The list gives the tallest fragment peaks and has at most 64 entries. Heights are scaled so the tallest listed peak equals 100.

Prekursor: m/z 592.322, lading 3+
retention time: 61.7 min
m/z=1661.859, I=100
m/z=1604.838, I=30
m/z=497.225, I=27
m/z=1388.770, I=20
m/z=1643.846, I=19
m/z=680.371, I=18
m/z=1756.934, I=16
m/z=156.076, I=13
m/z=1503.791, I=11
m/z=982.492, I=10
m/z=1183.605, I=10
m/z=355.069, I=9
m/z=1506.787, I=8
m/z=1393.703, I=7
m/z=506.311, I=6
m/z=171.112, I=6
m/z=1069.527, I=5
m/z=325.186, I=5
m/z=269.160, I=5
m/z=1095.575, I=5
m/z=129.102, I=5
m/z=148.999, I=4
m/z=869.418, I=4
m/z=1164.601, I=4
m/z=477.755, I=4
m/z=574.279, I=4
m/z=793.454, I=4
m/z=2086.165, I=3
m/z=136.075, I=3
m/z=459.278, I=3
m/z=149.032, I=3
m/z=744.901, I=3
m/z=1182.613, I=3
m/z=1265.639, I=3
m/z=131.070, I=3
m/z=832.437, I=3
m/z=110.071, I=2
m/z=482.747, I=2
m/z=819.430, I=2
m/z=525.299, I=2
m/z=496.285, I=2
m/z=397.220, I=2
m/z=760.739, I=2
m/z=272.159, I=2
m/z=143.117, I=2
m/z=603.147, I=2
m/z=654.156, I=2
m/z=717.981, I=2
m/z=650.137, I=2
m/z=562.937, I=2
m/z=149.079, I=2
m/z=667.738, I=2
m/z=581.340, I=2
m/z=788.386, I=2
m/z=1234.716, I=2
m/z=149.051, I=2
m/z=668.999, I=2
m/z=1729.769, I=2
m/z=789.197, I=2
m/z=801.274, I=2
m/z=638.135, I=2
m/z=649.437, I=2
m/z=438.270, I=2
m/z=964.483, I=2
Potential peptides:
1. IGTDYRLYLSPVQIH (0.99)
PTMs: none | Elemental formula: C82H127N21O23 | Theoretical neutral mass: 1773.9414 Da | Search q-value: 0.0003 | Protein: T-cell surface protein tactile (CD96, Q3MHP9) | Protein's organism: Bos taurus | Residues the ladder does not order: Y5-L7
Fragment annotation:
- y1, 156.076
- y2, 269.160
- y3, 397.220
- y4, 496.285
- y6, 680.371
- y7, 793.454
- y11, 1388.770
- y12, 1503.791
- y13, 1604.838
- y14, 1661.859
- b2, 171.112
- b3, 272.159
- b7, 819.430
- b8, 982.492
- b9, 1095.575
- b10, 1182.613
- b13, 1506.787
- y14-18, 1643.846
- b8-18, 964.483
- b8-18^2+, 482.747
- b10-18, 1164.601
- b13-18^2+, 744.901
- a2, 143.117
- int. PVQ, 325.186
- int. PVQI, 438.270
- imm(H), 110.071
- imm(Y), 136.075

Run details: The sample is from Bos taurus. Enzyme: none (no digestion step).